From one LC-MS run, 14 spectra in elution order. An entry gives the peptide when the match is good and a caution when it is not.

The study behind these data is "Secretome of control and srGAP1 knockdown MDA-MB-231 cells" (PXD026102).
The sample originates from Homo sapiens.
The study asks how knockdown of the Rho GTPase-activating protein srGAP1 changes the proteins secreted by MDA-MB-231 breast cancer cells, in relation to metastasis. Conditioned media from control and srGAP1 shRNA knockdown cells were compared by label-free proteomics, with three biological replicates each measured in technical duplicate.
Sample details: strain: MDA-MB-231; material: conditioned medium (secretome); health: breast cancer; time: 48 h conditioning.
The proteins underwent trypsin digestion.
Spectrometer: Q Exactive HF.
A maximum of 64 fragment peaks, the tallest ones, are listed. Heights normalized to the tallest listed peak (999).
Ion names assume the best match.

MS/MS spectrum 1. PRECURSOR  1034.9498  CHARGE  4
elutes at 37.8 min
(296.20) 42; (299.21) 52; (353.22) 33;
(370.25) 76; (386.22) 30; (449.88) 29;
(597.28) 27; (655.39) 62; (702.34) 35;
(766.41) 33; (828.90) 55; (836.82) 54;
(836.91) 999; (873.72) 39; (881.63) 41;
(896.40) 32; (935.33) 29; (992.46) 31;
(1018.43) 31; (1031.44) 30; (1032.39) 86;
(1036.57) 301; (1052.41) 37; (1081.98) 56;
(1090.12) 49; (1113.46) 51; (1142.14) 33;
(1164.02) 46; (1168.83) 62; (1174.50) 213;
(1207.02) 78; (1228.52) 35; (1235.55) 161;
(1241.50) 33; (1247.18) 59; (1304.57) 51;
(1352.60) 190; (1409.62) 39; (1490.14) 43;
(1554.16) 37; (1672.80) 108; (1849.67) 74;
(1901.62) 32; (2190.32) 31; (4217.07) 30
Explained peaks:
y7+ 655.39
y13++ 702.34
y16+ +PAT 1672.80
y16++ 836.91
y21++ 1081.98
y23++ +SY 1207.02
y24++ +G 1235.55
y26++ +PH 1352.60
y27++ +N 1409.62
y32+++ 1142.14
y33+++ +P 1174.50
b7-H2O+ 597.28
Call: GVGLAGC(+57.02)PSAC(+57.02)QC(+57.02)NPHGSYGGTC(+57.02)DPATGQC(+57.02)SC(+57.02)RPGVGGLR at M+1
Assignment confidence: 45%
Could also be: GVGLAGC(+57.02)PSAC(+57.02)QC(+57.02)N(+0.98)PHGSYGGTC(+57.02)DPATGQC(+57.02)SC(+57.02)RPGVGGLR (30%); GVGLAGC(+57.02)PSAC(+57.02)Q(+0.98)C(+57.02)NPHGSYGGTC(+57.02)DPATGQC(+57.02)SC(+57.02)RPGVGGLR (10%); another sequence or form (15%)

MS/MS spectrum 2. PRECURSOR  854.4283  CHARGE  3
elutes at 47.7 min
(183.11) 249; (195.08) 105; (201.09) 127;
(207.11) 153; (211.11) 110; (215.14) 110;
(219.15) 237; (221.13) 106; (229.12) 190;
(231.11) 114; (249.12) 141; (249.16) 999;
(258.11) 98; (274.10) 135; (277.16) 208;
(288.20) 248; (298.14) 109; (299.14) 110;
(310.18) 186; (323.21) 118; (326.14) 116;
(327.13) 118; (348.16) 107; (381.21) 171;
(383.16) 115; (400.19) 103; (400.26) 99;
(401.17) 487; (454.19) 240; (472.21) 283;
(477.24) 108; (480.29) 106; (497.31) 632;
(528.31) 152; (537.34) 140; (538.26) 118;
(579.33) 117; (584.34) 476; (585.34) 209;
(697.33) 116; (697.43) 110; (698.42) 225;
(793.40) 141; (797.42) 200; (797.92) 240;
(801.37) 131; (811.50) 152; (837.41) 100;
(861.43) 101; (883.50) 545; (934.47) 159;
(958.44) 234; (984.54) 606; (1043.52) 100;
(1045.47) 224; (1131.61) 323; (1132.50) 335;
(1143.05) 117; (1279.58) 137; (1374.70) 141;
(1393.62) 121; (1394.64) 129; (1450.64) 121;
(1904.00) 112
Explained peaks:
y2+ +YK 310.18
y3+ +A 381.21
y4+ +V 480.29
y14++ 797.42
y21++ 1143.05
b2+ +YL 277.16
b4+ +AE 477.24
a2+ 249.16
y14++ 13C 797.92
Call: YLAEFATGN(+0.98)DRKEAAENSLVAYK
Assignment confidence: 55%
Could also be: YLAEFATGNDRKEAAEN(+0.98)SLVAYK (10%); another sequence or form (35%)
Too few site-determining ions to place the modification firmly.

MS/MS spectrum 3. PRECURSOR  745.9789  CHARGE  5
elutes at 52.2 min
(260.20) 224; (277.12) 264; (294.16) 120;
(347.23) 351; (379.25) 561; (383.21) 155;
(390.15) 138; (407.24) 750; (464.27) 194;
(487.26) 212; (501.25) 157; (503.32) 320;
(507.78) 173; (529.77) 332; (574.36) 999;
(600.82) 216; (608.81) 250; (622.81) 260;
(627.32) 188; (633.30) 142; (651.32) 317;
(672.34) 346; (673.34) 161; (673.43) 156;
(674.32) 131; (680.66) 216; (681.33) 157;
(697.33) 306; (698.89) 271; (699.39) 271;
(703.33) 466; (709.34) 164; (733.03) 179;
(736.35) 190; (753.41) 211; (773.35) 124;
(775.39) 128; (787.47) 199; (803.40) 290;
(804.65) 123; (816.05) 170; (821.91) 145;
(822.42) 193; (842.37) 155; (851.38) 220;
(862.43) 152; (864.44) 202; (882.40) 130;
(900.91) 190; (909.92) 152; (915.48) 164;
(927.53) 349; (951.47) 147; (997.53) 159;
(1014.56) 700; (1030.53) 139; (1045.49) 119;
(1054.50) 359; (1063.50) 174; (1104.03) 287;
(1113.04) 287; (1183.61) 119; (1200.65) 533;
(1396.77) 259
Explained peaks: -
Call: not identified

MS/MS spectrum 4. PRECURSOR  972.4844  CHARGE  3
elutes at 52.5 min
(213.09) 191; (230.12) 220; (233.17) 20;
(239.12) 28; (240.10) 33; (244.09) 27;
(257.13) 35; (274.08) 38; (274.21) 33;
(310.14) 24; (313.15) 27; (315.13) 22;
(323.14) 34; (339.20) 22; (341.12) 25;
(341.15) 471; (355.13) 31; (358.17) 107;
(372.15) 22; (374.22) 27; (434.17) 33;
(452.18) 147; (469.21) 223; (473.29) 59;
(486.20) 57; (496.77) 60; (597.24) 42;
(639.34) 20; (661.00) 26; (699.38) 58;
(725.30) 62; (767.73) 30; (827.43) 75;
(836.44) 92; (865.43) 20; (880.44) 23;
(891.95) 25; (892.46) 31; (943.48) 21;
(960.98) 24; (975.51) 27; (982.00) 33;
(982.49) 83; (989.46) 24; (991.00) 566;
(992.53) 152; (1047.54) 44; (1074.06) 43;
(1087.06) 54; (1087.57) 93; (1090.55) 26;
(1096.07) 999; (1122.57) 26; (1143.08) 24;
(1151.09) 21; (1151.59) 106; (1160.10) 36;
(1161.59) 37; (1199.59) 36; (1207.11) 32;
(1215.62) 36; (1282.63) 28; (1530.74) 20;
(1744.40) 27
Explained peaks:
y3+ +AQR 374.22
y4+ +V 473.29
y6+ +PE 699.38
y7+ +H 836.44
y8++ +R 496.77
y11++ +VAD 639.34
y14++ +TFQ 827.43
y15++ +E 891.95
y17++ +PT 991.00
y18++ +I 1047.54
y19++ +P 1096.07
y20++ +Q 1160.10
y21++ +Q(-17.03) 1215.62
b4+ 486.20
b5+ +Q(-17.03) 597.24
b6+ +Q 725.30
y8-NH3+ 975.51
y9-NH3+ 1090.55
y10-NH3+ 1161.59
y17-H2O++ 982.00
y17-NH3++ 982.49
y19-H2O++ 1087.06
y19-NH3++ 1087.57
y20-H2O++ 1151.09
y20-NH3++ 1151.59
y21-NH3++ 1207.11
PD internal 213.09
Q(-17.03)Q internal 240.10
QPI internal 339.20
DQ(-17.03)Q internal 355.13
PDQ(-17.03)Q internal 452.18
y15++ 13C 892.46
Call: C(+57.02)LPDQ(-17.03)QPIPTETFQVADRHPEVAQR
Assignment confidence: 50%
Could also be: C(+57.02)LPDQQ(-17.03)PIPTETFQVADRHPEVAQR (25%); another sequence or form (25%)
Too few site-determining ions to place the modification firmly.

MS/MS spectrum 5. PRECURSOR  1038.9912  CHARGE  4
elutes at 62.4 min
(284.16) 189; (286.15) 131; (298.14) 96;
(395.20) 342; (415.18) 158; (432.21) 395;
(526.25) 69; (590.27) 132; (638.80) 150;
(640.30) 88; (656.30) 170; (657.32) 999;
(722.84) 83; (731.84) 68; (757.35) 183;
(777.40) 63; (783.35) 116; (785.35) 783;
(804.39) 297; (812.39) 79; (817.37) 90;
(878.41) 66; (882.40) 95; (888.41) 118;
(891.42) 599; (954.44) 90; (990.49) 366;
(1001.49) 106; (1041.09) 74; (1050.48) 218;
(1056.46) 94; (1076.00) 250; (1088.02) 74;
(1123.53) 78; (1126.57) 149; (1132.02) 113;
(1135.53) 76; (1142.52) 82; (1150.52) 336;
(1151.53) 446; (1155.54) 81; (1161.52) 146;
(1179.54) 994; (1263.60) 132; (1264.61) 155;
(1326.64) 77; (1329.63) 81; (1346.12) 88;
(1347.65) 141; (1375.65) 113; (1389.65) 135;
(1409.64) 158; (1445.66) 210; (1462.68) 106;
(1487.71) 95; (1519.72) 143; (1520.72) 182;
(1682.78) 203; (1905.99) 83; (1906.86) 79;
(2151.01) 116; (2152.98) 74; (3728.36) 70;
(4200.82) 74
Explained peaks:
y3+ +PC(+57.02)R 432.21
y5+ +PQ 657.32
y6+ +F 804.39
y7+ +S 891.42
y8+ +V 990.49
y9+ +C(+57.02) 1150.52
y10+ +L 1263.60
y13+ +GQA 1519.72
y14+ +Y 1682.78
y16+ +SH 1906.86
y18+ +PF 2151.01
y18++ 1076.00
b2+ +ER 286.15
b6+ 656.30
b7+ +E 785.35
b8+ +P 882.40
b10+ +PA 1050.48
b11+ +E 1179.54
b11++ 590.27
b12++ +P 638.80
b13+ +V 1375.65
b14+ +S 1462.68
b14++ 731.84
b20++ 1123.53
b23+++ +SHY 878.41
b25++ +GQ 1409.64
b27+++ +AL 1001.49
y3-NH3+ 415.18
y5-NH3+ 640.30
b11-H2O+ 1161.52
b14-NH3+ 1445.66
b14-H2O++ 722.84
a7+ 757.35
a11+ 1151.53
PVS internal 284.16
PAE internal 298.14
EPPA internal 395.20
y10+ 13C 1264.61
y13+ 13C 1520.72
Call: ERPGSEEPPAEPVSFYTQPFSHYGQALC(+57.02)VSFPQPC(+57.02)R at M+1
Assignment confidence: 70%
Could also be: ERPGSEEPPAEPVSFYTQ(+0.98)PFSHYGQALC(+57.02)VSFPQPC(+57.02)R (15%); another sequence or form (15%)
Deamidation and a 13C precursor both add about 1 Da.

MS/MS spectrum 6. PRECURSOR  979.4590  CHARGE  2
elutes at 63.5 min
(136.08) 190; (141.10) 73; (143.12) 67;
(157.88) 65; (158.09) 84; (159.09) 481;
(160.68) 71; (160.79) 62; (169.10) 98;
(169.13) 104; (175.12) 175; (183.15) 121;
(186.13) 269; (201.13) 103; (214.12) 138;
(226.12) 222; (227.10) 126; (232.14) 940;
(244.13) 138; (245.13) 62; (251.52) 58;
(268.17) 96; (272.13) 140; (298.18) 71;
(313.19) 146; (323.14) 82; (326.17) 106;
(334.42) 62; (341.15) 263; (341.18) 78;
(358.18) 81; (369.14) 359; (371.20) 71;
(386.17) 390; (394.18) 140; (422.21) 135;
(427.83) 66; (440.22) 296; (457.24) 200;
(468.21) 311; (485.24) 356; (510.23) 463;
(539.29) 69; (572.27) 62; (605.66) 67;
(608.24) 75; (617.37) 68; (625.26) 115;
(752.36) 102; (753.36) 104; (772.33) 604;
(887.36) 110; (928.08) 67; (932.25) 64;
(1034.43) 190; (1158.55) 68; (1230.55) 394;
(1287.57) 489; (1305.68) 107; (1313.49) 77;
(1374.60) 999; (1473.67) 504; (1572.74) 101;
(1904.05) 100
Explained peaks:
y1+ +R 175.12
y2+ +G 232.14
y4+ +YD 510.23
y5+ +D 625.26
y6+ +F 772.33
y7+ +D 887.36
y8+ +F 1034.43
y10+ +PV 1230.55
y11+ +G 1287.57
y12+ +S 1374.60
y13+ +V 1473.67
y14+ +V 1572.74
b3+ +N(+0.98)GV 272.13
b4+ +N 386.17
b5+ +V 485.24
y1-NH3+ 158.09
y5-NH3+ 608.24
b4-NH3+ 369.14
b5-NH3+ 468.21
a3+ 244.13
a5+ 457.24
VN-CO internal 186.13
VN internal 214.12
VNV internal 313.19
VSGP internal 341.18
imm. Y 136.08
Call: N(+0.98)GVNVVSGPVFDFDYDGR
Assignment confidence: 90%
Precursor mass error: +9.2 ppm
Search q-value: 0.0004
Order not fixed by the main ion series: N1-V3, P9-V10, Y15-D16

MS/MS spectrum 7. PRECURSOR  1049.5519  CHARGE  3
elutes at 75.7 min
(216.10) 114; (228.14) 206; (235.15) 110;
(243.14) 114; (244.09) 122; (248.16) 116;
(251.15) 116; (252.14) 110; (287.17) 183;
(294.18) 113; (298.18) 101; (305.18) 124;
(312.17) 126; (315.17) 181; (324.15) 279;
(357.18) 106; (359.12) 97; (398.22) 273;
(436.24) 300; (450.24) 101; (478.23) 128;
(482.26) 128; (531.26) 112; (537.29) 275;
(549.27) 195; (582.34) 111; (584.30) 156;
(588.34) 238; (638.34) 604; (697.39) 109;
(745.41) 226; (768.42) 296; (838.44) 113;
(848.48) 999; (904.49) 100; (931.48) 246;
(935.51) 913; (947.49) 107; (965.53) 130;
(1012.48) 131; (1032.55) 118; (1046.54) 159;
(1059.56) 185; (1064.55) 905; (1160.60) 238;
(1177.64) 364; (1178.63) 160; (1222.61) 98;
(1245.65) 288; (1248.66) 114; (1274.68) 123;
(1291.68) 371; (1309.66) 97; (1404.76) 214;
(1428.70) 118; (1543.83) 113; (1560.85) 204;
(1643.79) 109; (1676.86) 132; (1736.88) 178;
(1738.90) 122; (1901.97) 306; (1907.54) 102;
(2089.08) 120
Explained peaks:
y2+ +TK 248.16
y4+ +ST 436.24
y5+ +T 537.29
y6+ +T 638.34
y8+ +PI 848.48
y9+ +S 935.51
y10+ +E 1064.55
y11+ +L 1177.64
y12+ +N 1291.68
y13+ +L 1404.76
y15+ +GV 1560.85
y16++ +N(+0.98) 838.44
y18+ +PE 1901.97
b3+ +GSA 216.10
b4+ +V 315.17
b5+ +Y 478.23
b6+ +A 549.27
b10+ 1059.56
b11+ +W 1245.65
b15+ 1643.79
y10-H2O+ 1046.54
y11-NH3+ 1160.60
y15-NH3+ 1543.83
b6-H2O+ 531.26
b9-H2O+ 904.49
a4+ 287.17
a5+ 450.24
LN internal 228.14
LE internal 243.14
LH internal 251.15
SPI internal 298.18
HW internal 324.15
NLE internal 357.18
FLH internal 398.22
FLHW internal 584.30
Call: GSAVYAIFLHWPEN(+0.98)GVLNLESPITTSTTK
Assignment confidence: 95%
Precursor mass error: +11.7 ppm
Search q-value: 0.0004
Order not fixed by the main ion series: G1-A3, I7-H10, P12-E13, P22-I23, S26-T27, T28-K29

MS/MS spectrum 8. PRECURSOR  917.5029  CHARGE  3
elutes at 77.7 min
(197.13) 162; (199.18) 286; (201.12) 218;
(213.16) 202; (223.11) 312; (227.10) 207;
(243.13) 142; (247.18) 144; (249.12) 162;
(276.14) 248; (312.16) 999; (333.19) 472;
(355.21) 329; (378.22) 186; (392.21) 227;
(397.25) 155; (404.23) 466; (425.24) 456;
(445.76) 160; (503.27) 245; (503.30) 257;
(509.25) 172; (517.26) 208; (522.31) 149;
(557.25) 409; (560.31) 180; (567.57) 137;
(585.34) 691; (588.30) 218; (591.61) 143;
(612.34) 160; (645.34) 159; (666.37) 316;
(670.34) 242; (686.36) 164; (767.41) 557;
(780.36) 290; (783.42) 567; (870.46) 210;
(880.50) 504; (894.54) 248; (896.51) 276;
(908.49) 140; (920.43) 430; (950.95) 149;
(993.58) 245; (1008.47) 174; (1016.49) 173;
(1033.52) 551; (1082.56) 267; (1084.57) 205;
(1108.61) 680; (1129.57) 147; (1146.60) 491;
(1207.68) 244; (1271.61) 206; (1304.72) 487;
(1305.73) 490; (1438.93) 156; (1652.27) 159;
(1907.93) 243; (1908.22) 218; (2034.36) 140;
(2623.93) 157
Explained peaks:
y2+ +WK 333.19
y3+ +A 404.23
y4+ +V 503.30
y5+ +Y 666.37
y6+ +T 767.41
y7+ +L 880.50
y8+ +I 993.58
y9+ +D 1108.61
y10+ +V 1207.68
y11+ +P 1304.72
b7+ 920.43
b8+ +L 1033.52
b8++ 517.26
b9+ +I 1146.60
b8-NH3+ 1016.49
b9-NH3+ 1129.57
b15-H2O++ 870.46
PVD internal 312.16
PVDI internal 425.24
y11+ 13C 1305.73
Call: (+57.02)-YSPNC(+57.02)KLLIVSNPVDILTYVAWK
Assignment confidence: 50%
Could also be: YSPNC(+57.02)K(+57.02)LLIVSNPVDILTYVAWK (15%); another sequence or form (35%)
Too few site-determining ions to place the modification firmly.

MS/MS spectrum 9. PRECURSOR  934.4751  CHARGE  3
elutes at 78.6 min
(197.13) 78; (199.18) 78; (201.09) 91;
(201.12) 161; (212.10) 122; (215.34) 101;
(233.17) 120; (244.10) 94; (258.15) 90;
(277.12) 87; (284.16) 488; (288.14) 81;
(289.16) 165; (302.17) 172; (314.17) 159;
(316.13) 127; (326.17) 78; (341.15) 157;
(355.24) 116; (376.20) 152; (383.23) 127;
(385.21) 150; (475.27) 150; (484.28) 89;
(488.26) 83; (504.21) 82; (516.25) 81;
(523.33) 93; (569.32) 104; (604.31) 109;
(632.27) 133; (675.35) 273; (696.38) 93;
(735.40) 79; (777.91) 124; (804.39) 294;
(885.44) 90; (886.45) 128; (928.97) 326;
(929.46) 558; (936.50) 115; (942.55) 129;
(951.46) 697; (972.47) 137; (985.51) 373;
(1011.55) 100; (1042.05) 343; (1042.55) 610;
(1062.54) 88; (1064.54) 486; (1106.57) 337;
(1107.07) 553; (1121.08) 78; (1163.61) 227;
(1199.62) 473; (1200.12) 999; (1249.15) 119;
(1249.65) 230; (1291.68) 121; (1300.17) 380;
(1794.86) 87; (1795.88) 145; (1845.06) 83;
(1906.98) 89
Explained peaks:
y3+ +GGR 289.16
y4+ +S 376.20
y5+ +V 475.27
y6+ +E 604.31
y7+ +A 675.35
y8+ +E 804.39
y9+ +F 951.46
y10+ +I 1064.54
y11+ +V 1163.61
y12+ +Q 1291.68
y16+ 1794.86
b2+ +AE 201.09
b3+ +L 314.17
b4+ +A 385.21
b5+ +V 484.28
AVS internal 258.15
PNE internal 341.15
PNEY internal 504.21
PNEYQ internal 632.27
Call: AELAVSTFWPNEYQVIFEAEVSGGR at M+2
Assignment confidence: 95%
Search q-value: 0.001
Order not fixed by the main ion series: A1-E2, S6-W9, P10-Y13, G23-R25

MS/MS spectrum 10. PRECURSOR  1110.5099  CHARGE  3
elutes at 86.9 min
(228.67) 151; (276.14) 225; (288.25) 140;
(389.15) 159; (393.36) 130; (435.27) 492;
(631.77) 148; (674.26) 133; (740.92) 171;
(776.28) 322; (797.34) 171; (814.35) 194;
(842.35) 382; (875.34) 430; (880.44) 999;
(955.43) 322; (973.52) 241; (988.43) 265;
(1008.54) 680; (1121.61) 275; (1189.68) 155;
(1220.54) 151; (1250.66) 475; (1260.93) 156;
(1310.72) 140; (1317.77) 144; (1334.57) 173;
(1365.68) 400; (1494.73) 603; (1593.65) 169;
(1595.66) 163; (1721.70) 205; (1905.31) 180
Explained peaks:
y3+ +FLR 435.27
y7+ 880.44
y8+ +K 1008.54
y9+ +I 1121.61
y10+ +E 1250.66
y11+ +D 1365.68
y12+ +E 1494.73
b2+ +FQ 276.14
b7+ 842.35
b8+ +I 955.43
b10++ +FC(+57.02) 631.77
b13+ +AME 1593.65
b13++ 797.34
b14+ +Q 1721.70
a7+ 814.35
Call: FQQDDAHIFC(+57.02)AMEQIEDEIKGC(+57.02)LDFLR at M+1
Assignment confidence: 75%
Could also be: FQQDDAHIFC(+57.02)AMEQ(+0.98)IEDEIKGC(+57.02)LDFLR (25%)
Deamidation and a 13C precursor both add about 1 Da.

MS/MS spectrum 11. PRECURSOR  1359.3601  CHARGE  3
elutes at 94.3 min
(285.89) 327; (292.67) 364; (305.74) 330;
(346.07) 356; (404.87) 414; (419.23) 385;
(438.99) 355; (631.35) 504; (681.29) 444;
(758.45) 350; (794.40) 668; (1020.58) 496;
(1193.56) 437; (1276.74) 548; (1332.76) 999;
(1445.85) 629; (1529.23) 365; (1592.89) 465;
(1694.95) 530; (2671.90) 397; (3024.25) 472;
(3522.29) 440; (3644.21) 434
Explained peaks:
y5+ 631.35
y6+ +Y 794.40
y8+ +LI 1020.58
y12+ 1332.76
y13+ +L 1445.85
y14+ +F 1592.89
Call: LM(+15.99)EDLDRNKDQEVNFQEYVTFLGALALIYNE(+57.02)ALK
Assignment confidence: 35%
Could also be: another sequence or form (65%)

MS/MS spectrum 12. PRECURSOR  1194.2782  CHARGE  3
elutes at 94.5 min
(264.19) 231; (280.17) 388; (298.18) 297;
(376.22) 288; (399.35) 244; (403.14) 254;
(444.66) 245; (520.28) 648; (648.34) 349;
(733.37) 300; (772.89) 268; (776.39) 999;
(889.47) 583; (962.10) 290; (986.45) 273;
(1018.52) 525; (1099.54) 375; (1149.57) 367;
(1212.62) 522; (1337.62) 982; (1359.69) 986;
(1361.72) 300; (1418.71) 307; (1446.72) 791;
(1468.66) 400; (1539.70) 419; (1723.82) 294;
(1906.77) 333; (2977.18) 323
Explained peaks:
y3+ +TQK 376.22
y5+ +GS 520.28
y6+ +Q 648.34
y8+ +GA 776.39
y9+ +L 889.47
y10+ +E 1018.52
y11+ +M 1149.57
y13+ +GM 1337.62
y14+ +M 1468.66
y15+ +A 1539.70
y17+ +AL 1723.82
b9+ 986.45
b10+ +I 1099.54
b11+ +L 1212.62
b12+ +F 1359.69
b13+ +S 1446.72
SPL-H2O internal 280.17
SPL internal 298.18
Call: LRATGEDENILFSPLSIALAMGMMELGAQGSTQK at M+1
Assignment confidence: 90%
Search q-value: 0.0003
Order not fixed by the main ion series: L1-N9, P14-I17, A18-L19, G22-M23, G27-A28, G30-S31, T32-K34

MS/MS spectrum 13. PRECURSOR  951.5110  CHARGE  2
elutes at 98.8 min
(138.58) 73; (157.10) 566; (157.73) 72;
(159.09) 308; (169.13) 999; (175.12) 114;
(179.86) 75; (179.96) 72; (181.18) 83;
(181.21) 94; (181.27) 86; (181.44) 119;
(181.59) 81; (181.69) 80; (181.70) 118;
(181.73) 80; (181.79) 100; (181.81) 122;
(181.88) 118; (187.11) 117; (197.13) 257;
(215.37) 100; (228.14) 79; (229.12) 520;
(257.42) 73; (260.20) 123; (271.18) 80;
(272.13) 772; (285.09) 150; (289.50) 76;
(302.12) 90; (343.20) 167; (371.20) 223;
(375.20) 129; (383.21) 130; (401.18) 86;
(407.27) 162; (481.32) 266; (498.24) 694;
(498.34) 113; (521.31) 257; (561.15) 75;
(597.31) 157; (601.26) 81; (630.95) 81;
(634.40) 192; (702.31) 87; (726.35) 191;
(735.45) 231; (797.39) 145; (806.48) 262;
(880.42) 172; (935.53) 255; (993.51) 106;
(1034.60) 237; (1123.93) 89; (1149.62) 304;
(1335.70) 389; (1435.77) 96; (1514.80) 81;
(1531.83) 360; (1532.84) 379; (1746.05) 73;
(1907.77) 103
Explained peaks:
y2+ +LK 260.20
y3+ +F 407.27
y4+ +N 521.31
y5+ +L 634.40
y6+ +T 735.45
y7+ +A 806.48
y8+ +E 935.53
y9+ +V 1034.60
y10+ +D 1149.62
y11+ +W 1335.70
y13+ +PV 1531.83
b1+ +(+43.01)-L 157.10
b2+ +D 272.13
b3+ +V 371.20
y13-NH3+ 1514.80
a3+ 343.20
VP-CO internal 169.13
VP internal 197.13
LN internal 228.14
VE internal 229.12
WD internal 302.12
LNF internal 375.20
PVW internal 383.21
VWD internal 401.18
PVWD internal 498.24
PVWDV internal 597.31
PVWDVE internal 726.35
imm. W 159.09
y13+ 13C 1532.84
Call: (+43.01)-LDVPVWDVEATLNFLK
Assignment confidence: 90%
Precursor mass error: +7.3 ppm
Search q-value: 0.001
Order not fixed by the main ion series: P4-V5, L15-K16

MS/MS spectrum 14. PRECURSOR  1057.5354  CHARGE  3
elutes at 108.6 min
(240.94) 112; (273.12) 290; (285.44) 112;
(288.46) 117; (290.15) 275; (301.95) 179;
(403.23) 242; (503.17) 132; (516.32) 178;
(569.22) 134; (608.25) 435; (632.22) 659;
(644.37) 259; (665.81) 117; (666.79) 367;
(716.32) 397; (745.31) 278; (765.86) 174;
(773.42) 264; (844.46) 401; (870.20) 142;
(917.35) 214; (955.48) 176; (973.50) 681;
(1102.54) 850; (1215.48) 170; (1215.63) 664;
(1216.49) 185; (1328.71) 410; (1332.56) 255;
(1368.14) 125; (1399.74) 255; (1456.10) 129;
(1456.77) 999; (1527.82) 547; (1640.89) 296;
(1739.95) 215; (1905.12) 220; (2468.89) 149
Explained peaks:
y2+ +DR 290.15
y3+ +L 403.23
y4+ +L 516.32
y5+ +Q 644.37
y6+ +E 773.42
y7+ +A 844.46
y8+ +E 973.50
y9+ +E 1102.54
y10+ +L 1215.63
y11+ +L 1328.71
y12+ +A 1399.74
y13+ +G 1456.77
y14+ +A 1527.82
y15+ +L 1640.89
y16+ +V 1739.95
b2+ +(+57.02)-SQ 273.12
b4+ +DD 503.17
b5+ +E 632.22
b6+ +I 745.31
b8+ +GD 917.35
b13+ 1332.56
y8-H2O+ 955.48
b12-H2O+ 1215.48
b12-H2O+ 13C 1216.49
Call: (+57.02)-SQDDEIGDGTTGVVVLAGALLEEAEQLLDR
Assignment confidence: 15%
Could also be: SQD(+57.02)DEIGDGTTGVVVLAGALLEEAEQLLDR (10%); SQDD(+57.02)EIGDGTTGVVVLAGALLEEAEQLLDR (10%); another sequence or form (65%)
Too few site-determining ions to place the modification firmly.